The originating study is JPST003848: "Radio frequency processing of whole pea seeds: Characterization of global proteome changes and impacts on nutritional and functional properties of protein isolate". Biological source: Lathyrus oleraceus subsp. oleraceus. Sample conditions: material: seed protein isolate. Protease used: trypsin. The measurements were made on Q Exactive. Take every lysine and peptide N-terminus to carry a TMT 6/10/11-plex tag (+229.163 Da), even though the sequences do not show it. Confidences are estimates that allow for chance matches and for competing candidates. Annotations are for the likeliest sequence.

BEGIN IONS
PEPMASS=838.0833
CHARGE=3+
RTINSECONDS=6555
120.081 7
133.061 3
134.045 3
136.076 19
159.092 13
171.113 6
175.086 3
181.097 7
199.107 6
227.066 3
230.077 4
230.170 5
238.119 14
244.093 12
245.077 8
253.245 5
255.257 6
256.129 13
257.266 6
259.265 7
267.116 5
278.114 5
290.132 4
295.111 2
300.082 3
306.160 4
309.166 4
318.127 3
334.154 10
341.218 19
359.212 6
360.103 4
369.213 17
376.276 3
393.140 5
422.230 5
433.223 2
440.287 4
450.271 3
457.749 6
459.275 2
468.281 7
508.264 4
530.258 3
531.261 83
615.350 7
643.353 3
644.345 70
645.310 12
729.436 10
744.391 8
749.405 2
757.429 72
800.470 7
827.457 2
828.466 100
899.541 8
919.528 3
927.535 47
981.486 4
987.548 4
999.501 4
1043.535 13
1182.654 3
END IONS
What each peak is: [(120.081, "imm. F"), (134.045, "y1+"), (136.076, "imm. Y"), (159.092, "imm. W"), (171.113, "internal AV"), (181.097, "internal PT-H2O"), (199.107, "internal PT"), (230.077, "internal ND"), (230.170, "whole tag"), (238.119, "internal PTG-H2O"), (244.093, "y2-H2O+"), (245.077, "y2-NH3+"), (256.129, "internal PTG"), (267.116, "internal MY-CO"), (278.114, "internal YN"), (290.132, "internal WM-CO"), (295.111, "internal MY"), (306.160, "internal FW-CO"), (318.127, "internal WM"), (334.154, "internal FW"), (359.212, "b1+"), (360.103, "y3-NH3+"), (369.213, "internal AVPT"), (393.140, "internal YND"), (433.223, "internal VFW"), (468.281, "internal PTGIV"), (531.261, "b3+"), (615.350, "internal PTGIVF"), (644.345, "b4+"), (729.436, "a5+"), (757.429, "b5+"), (800.470, "a6+"), (828.466, "b6+"), (899.541, "a7+"), (927.535, "b7+"), (1182.654, "b10+")]
Rank 1: EGDIIAVPTGIVFWMYNDQD - 90%
Mods: only the fixed ones
Molecular formula: C112[13C]4H171N24[15N]O35S
Calculated monoisotopic mass: 2511.2195 Da
Precursor mass error: +3.4 ppm
Intensity explained: 81%
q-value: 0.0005
Precursor neutral mass: 2511.228 Da
Order not fixed by the main ion series: G2-D3, P8-G10, I11-Q19